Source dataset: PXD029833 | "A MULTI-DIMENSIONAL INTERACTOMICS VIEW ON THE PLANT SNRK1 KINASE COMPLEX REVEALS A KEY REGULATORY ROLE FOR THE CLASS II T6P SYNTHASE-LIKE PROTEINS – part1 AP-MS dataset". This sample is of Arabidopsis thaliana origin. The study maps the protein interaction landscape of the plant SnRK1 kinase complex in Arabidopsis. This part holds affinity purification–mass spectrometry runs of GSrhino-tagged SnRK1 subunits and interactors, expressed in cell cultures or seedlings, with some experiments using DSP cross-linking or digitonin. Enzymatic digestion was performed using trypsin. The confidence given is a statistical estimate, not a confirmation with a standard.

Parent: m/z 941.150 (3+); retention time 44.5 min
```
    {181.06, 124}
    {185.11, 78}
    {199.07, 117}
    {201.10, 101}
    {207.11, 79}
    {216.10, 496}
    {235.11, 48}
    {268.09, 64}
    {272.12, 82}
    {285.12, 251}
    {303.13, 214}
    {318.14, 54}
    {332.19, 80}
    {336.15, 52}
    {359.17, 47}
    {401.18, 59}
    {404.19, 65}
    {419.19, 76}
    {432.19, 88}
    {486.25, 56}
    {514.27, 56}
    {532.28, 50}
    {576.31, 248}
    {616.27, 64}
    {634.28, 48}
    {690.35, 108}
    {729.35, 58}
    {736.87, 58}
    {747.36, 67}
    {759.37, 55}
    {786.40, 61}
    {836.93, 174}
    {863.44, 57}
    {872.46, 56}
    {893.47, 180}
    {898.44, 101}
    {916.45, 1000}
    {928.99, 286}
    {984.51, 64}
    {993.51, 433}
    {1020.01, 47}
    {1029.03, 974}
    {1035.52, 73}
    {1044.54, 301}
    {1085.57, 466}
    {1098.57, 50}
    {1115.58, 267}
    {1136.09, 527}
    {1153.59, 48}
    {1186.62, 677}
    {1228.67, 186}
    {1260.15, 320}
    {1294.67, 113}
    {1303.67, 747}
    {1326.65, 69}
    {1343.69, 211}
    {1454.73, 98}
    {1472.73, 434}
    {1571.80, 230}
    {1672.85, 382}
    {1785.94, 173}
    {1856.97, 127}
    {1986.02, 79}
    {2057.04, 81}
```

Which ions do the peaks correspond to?
ion	m/z
y8	916.45
y19++	1029.03
y24++	1303.67
y22++	1186.62
y21++	1136.09
b2	216.10
y20++	1085.57
y13	1472.73
y18++	993.51
y15	1672.85
y23++	1260.15
y9	1044.54
y17++	928.99
y10	1115.58
b3-H2O	285.12
y5	576.31
y14	1571.80
b3	303.13
y12	1343.69
y11	1228.67
y16++	893.47
y15++	836.93
y16	1785.94
y17	1856.97
b2-NH3	199.07
y24-H2O++	1294.67
y6	690.35
y8-H2O	898.44
y13-H2O	1454.73
b4-H2O	432.19
int. AEA	272.12
y19	2057.04
y3	332.19
int. SF-CO	207.11
y18	1986.02
b7-H2O	747.36
y18-H2O++	984.51
y14++	786.40
y13++	736.87
y9-NH3++	514.27
int. SFT-H2O	318.14
int. SFT	336.15
b6-H2O	634.28
int. SF	235.11
int. NPF	359.17
y19-H2O++	1020.01

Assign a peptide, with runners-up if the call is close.
  SQSFTTLAEALTVEDLAKPENPFNAK: 0.99

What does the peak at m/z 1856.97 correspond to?
m/z 1856.97, ion y17, the last 17 residues (ALTVEDLAKPENPFNAK), charge 1+.